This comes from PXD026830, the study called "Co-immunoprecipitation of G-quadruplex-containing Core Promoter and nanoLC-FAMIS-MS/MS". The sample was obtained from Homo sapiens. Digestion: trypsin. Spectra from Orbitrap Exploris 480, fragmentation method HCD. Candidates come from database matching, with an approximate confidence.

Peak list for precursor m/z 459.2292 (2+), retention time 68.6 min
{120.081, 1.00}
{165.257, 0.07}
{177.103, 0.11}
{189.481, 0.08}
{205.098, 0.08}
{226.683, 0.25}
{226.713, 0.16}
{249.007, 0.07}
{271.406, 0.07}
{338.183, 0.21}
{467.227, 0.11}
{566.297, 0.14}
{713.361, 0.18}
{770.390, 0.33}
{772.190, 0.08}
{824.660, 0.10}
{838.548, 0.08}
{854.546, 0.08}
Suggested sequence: FGFVEYR
Match probability: 99%
Modified residues: none
Elemental formula: C45H60N10O11
Theoretical neutral mass: 916.4443 Da
Intensity explained: 67%
Protein: Probable RNA-binding protein 19 (RBM19, Q9Y4C8)
Location: 776-782
Protein's organism: Homo sapiens
Residues whose order the peaks leave open: Y6-R7
Annotated peaks:
mz,ion
120.081,imm. F
177.103,a(2)
205.098,b(2)
338.183,y(2)
467.227,y(3)
566.297,y(4)
713.361,y(5)
770.390,y(6)